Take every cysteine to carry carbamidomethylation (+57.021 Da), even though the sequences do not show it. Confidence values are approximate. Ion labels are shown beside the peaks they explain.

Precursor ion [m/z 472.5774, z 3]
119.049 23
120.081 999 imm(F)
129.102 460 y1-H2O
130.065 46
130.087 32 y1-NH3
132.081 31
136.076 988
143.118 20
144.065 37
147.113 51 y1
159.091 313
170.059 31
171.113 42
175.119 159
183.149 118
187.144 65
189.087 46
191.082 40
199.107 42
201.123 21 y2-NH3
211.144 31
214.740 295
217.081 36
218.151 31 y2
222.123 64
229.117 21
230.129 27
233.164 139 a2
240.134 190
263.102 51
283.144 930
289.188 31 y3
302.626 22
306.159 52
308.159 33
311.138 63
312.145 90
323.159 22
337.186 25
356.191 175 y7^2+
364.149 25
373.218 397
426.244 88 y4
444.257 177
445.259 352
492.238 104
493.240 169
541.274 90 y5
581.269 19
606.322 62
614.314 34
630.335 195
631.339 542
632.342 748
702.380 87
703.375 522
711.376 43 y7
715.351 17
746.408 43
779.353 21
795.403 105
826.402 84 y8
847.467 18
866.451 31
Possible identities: {"LFDTLDGLDHAAK": "99%"}
Modifications: none; Precursor error: +0.8 ppm; Explained intensity: 23%; Bond coverage: 7 of 12; Protein match: Oxygen-evolving enhancer protein 3, chloroplastic (BRADI_1g25430v3, A0A2K2DL07); Residues: 232-244

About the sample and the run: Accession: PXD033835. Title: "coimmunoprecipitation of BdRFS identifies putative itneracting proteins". The sample was obtained from Brachypodium distachyon. Recorded for this sample: material: leaf; health: healthy; extract: co-immunoprecipitation eluate, in-gel trypsin digest. The digest was prepared with trypsin. Data acquired on Q Exactive HF. Multiply charged fragments may be listed at their singly charged m/z, since the data were charge-deconvoluted.